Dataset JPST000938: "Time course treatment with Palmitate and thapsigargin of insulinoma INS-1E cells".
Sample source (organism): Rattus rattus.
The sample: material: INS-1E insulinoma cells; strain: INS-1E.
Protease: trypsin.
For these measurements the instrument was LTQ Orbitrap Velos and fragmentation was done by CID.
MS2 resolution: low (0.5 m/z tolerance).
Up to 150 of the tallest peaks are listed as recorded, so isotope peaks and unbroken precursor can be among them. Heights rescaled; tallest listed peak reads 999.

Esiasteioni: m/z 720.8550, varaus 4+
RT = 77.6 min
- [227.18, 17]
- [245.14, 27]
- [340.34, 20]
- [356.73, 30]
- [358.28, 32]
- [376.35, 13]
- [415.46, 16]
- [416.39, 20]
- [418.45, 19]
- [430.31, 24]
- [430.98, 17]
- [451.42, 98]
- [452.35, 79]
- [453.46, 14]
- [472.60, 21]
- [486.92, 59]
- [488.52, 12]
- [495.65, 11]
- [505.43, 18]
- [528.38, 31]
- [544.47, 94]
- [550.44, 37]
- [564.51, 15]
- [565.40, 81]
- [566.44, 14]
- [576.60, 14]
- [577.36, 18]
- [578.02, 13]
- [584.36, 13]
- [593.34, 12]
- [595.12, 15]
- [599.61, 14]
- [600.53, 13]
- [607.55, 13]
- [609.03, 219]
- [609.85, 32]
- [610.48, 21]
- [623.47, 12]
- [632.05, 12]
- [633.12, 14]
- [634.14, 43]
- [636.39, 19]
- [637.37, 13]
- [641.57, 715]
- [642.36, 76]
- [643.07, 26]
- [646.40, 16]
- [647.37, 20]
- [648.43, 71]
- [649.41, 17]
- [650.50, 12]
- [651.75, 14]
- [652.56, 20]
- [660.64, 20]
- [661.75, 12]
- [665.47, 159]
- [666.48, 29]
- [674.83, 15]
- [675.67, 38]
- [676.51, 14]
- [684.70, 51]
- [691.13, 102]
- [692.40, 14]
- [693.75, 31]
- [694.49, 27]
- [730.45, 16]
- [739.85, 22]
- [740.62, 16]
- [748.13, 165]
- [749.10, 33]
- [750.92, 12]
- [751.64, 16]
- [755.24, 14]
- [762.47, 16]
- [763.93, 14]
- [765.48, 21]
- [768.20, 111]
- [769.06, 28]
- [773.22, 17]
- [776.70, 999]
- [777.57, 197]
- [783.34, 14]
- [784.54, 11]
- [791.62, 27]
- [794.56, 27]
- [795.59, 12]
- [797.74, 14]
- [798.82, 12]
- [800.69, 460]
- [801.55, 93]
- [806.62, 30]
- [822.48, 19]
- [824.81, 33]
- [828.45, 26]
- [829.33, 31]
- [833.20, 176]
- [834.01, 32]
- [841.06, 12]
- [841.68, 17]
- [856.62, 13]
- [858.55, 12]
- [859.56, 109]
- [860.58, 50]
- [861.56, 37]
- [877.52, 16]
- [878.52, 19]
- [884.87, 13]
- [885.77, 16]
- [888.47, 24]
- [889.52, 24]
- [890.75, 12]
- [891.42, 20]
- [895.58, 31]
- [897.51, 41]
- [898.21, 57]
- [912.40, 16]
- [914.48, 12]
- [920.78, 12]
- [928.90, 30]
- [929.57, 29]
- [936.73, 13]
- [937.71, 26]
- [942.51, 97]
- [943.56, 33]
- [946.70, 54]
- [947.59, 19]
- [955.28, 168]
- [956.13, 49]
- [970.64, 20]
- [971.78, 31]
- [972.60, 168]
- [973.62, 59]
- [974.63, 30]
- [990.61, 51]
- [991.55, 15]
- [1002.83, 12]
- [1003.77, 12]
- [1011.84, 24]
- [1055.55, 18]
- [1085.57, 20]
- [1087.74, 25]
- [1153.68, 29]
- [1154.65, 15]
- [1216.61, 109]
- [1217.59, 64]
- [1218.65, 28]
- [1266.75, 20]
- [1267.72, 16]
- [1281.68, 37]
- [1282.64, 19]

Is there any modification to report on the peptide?
Yes, an iTRAQ 8-plex tag on the N-terminus, oxidation on M1 and oxidation on M3.

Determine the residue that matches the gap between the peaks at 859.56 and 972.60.
For a gap of 113.04, the match is leucine or isoleucine (L/I), with residue mass 113.08.

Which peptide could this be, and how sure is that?
(+304.21)-M(+15.99)IM(+15.99)FLDELGNVPELPDTTEHSR 0.99

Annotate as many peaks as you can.
544.47: b(6)^2, 565.40: b(2), 566.44: b(2) isotope, 609.03: b(7)^2, 641.57: y(11)^2, 665.47: b(8)^2, 691.13: y(12)^2, 748.13: y(13)^2, 776.70: y(14)^2, 800.69: b(11)^2, 828.45: y(7)-17, 833.20: y(15)^2, 859.56: b(4), 860.58: b(4) isotope, 897.51: y(16)^2, 942.51: y(8), 943.56: y(8) isotope, 955.28: y(17)^2, 972.60: b(5), 973.62: b(5) isotope, 1087.74: b(6), 1216.61: b(7), 1217.59: b(7) isotope, 1281.68: y(11), 1282.64: y(11) isotope

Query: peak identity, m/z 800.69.
m/z 800.69 is assigned as b(11)^2, that is, the first 11 residues (MIMFLDELGNV), charge 2+.